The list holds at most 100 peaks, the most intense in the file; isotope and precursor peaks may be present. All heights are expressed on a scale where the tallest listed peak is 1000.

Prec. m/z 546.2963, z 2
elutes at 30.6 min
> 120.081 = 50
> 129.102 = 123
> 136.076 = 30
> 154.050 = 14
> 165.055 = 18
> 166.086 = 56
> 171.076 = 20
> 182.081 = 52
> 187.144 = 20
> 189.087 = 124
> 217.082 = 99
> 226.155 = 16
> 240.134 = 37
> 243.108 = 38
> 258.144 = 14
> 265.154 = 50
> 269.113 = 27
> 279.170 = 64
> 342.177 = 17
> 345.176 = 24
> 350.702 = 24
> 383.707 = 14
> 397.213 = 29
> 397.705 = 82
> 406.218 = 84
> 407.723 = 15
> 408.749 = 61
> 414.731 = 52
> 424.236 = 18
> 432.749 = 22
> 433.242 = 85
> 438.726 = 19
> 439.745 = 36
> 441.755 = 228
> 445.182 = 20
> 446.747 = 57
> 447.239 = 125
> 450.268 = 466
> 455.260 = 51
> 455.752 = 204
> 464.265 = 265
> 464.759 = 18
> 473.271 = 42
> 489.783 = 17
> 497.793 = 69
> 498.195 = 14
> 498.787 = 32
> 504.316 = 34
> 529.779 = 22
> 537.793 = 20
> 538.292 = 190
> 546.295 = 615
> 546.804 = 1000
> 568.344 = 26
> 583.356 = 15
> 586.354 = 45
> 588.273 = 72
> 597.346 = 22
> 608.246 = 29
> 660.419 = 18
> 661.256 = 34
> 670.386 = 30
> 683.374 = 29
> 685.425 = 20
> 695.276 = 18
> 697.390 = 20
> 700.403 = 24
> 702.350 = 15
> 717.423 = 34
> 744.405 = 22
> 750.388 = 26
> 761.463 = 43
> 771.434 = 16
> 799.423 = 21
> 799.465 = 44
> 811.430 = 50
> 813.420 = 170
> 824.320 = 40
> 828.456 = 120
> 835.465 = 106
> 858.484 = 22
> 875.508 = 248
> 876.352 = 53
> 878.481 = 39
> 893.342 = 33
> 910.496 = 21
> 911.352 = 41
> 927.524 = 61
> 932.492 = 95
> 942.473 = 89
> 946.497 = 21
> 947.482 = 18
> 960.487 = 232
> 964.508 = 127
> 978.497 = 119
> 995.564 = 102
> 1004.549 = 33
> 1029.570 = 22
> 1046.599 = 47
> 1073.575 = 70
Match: SENTRPKFL (confidence 0.99)
Mods: none
Intensity explained: 27%
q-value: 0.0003
Residues the ladder does not order: P6-K7
Labelled peaks:
y(2)	279.170
y(4)	504.316
y(5)	660.419
y(6)	761.463
y(7)	875.508
y(8)	1004.549
b(2)	217.082
b(5)	588.273
b(7)	813.420
b(8)	960.487
y(7)-NH3	858.484
b(8)-H2O	942.473
a(2)	189.087
a(8)	932.492
prec++	546.295
Imm-F	120.081
Likely co-fragmented peptide: KESKINQVF/2 at m/z 546.81, with y(1) 166.086, b(2) 258.144, y(2) 265.154, b(3) 345.176, b(4) 473.271, b(5) 586.354, b(7) 828.456, y(7) 835.465, b(8) 927.524, y(8) 964.508

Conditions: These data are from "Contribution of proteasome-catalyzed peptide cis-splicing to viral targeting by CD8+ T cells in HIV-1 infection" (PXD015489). Sample origin: Homo sapiens. Sample conditions: strain: C8166; material: T cell line cells; treatment: HIV-1 IIIB infection; extract: HLA class I-bound peptides (W6/32 immunoprecipitation). The analysis was done without digesting the sample with a protease. Instrument for these spectra: Orbitrap Fusion Lumos.